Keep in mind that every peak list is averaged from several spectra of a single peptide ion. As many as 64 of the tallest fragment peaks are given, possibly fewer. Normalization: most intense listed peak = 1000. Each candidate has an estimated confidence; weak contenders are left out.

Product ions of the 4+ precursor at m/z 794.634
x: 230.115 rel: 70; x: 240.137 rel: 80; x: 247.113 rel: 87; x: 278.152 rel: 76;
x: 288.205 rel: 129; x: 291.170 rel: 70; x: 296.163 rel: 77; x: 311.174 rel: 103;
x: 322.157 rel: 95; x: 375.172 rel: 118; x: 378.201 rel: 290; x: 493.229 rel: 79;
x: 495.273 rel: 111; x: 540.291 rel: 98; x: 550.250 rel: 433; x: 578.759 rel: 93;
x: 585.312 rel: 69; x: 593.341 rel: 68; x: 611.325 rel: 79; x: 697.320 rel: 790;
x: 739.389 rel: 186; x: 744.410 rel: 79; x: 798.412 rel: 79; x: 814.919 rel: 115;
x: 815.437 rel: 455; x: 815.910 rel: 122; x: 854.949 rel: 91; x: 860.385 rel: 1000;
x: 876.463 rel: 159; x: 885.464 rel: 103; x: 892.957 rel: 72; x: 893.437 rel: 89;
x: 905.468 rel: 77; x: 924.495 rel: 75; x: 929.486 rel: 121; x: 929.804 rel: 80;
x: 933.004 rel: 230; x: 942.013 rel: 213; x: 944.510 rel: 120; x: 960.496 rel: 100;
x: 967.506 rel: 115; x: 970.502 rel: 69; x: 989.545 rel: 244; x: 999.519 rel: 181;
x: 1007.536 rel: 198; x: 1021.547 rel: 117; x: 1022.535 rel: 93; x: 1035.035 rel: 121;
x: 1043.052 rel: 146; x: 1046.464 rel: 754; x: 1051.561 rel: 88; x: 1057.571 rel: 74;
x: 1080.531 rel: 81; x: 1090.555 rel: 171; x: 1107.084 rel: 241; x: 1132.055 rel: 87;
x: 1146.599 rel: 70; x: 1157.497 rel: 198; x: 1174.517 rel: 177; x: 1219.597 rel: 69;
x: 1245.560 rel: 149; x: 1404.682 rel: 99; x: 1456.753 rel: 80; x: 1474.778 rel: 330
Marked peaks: 291.170 y3+ +GSK | 378.201 y4+ +S | 493.229 y5+ +D | 550.250 y6+ +G | 697.320 y7+ +F | 860.385 y8+ +Y | 1046.464 y9+ +W | 1174.517 y10+ +Q | 1245.560 y11+ +A | 230.115 b3+ +GTA | 1157.497 y10-NH3+ | 578.759 y10-H2O++ | 278.152 internal PPT-H2O | 296.163 internal PPT
Match: GTATTGDIATVHHLPPTLM(ox)AQWYFGDSGSK
Chance of being right: 0.80
Close rivals: anything else 0.20

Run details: The sample is from Escherichia coli. The experiment used HCD for fragmentation.